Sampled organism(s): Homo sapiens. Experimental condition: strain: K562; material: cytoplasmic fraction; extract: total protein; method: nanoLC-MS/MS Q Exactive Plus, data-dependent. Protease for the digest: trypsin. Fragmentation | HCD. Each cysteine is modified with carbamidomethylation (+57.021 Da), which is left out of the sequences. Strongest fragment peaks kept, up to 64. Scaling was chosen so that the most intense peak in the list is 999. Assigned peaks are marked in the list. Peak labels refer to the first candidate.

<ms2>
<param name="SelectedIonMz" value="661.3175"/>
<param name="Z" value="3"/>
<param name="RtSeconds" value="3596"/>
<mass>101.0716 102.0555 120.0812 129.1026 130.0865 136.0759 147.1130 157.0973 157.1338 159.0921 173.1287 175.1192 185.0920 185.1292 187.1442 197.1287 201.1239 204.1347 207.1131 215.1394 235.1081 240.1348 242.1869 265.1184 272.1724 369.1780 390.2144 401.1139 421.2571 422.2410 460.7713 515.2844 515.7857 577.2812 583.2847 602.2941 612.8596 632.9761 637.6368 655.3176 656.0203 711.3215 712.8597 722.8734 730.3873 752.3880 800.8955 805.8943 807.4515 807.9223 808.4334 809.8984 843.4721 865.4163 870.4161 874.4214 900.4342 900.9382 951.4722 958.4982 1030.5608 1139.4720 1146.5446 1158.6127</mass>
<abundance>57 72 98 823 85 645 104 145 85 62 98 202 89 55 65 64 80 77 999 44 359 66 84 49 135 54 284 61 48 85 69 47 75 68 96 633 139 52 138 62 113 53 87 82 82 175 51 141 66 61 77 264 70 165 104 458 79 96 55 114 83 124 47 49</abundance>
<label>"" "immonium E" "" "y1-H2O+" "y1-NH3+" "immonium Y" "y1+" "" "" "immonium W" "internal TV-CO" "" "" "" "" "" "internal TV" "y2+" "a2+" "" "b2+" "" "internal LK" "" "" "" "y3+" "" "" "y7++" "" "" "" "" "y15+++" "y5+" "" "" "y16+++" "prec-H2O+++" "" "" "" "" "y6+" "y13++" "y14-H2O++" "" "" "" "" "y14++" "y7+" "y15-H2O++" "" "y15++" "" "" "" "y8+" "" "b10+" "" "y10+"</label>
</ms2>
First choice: AYEDGCKTVDLKPDWGK, 99%
Monoisotopic mass: 1980.9251 Da; Precursor error: +2.8 ppm; Share of listed intensity explained: 69%; Protein's organism: Homo sapiens; Residues the ladder does not order: G5-K7, T8-V9, P13-D14